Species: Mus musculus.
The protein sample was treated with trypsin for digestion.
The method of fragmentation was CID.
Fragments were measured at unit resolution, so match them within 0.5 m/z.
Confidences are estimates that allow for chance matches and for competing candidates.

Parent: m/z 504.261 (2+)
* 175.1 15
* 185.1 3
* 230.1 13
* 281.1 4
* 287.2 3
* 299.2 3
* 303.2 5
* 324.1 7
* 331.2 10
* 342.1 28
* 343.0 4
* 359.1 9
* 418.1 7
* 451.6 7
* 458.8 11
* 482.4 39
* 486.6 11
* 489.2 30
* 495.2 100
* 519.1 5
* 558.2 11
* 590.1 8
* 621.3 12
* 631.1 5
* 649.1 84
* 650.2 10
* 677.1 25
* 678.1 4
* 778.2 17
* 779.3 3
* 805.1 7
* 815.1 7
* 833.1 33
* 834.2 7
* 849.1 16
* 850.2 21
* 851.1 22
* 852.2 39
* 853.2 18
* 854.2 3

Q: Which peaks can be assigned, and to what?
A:
- 175.1: y1
- 303.2: a1
- 331.2: b1
- 342.1: y3-NH3
- 359.1: y3
- 418.1: b2
- 489.2: b3
- 495.2: p-H2O++
- 519.1: y4
- 590.1: y5
- 621.3: a4
- 631.1: b4-H2O
- 649.1: b4
- 650.2: b4 iso1
- 677.1: y6
- 678.1: y6 iso1
- 833.1: b6
- 834.2: b6 iso1

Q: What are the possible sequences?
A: (+229.16)-TSAC(+57.02)PSR
Probability: 0.98

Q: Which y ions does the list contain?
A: y1, y3, y4, y5 and y6.

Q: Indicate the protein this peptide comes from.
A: Rho GTPase-activating protein 23 (Arhgap23, Q69ZH9), residues 389 to 395.

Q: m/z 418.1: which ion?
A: The annotation at m/z 418.1 is b2, which stands for the first 2 residues (TS), charge 1+.

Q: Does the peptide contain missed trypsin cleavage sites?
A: No missed cleavages.